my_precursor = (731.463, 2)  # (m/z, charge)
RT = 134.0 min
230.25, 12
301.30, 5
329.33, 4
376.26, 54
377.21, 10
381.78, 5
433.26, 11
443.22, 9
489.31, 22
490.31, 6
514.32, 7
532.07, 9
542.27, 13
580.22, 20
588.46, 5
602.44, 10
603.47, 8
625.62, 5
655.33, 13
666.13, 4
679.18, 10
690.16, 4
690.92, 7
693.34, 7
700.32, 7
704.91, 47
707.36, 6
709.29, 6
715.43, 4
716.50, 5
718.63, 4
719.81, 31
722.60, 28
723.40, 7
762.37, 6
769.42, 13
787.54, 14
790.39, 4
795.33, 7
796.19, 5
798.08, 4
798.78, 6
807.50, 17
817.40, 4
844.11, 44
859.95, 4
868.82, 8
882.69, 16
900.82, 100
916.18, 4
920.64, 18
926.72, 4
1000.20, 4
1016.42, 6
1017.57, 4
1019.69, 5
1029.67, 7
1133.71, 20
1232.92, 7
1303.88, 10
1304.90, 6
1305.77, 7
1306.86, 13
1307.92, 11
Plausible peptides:
#1 [TMT6plex]-VNVLNIFGK[TMT6plex] - 99%
Mods: a TMT 6/10/11-plex tag on the N-terminus and a TMT 6/10/11-plex tag on K9
Formula: C63[13C]8H118N14[15N]2O16
Intensity explained: 36%
Backbone bonds with an ion: 8 of 8
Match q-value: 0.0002
From protein: Vacuolar protein sorting-associated protein 16 (PAPYR_4379, A0ABQ8UMW3)
Residues: 106-114
Observed mass: 1460.911 Da
Order taken from the database: none
Peak annotations: 301.30 is a_1, 329.33 is b_1, 376.26 is y_1, 377.21 is y_1 13C, 433.26 is y_2, 443.22 is b_2, 514.32 is a_3, 542.27 is b_3, 580.22 is y_3, 655.33 is b_4, 693.34 is y_4, 722.60 is parent-H2O++, 769.42 is b_5, 790.39 is y_5-NH3, 807.50 is y_5, 882.69 is b_6, 920.64 is y_6, 1019.69 is y_7, 1029.67 is b_7, 1133.71 is y_8

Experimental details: The sample is from Paratrimastix pyriformis. Conditions of this sample: material: cells; tmt channels: differential centrifugation subcellular fractions (LOPIT). The enzyme used for digestion was trypsin. Instrument = Orbitrap Fusion; fragmentation = CID. Expect fragment mass errors of up to 0.5 m/z.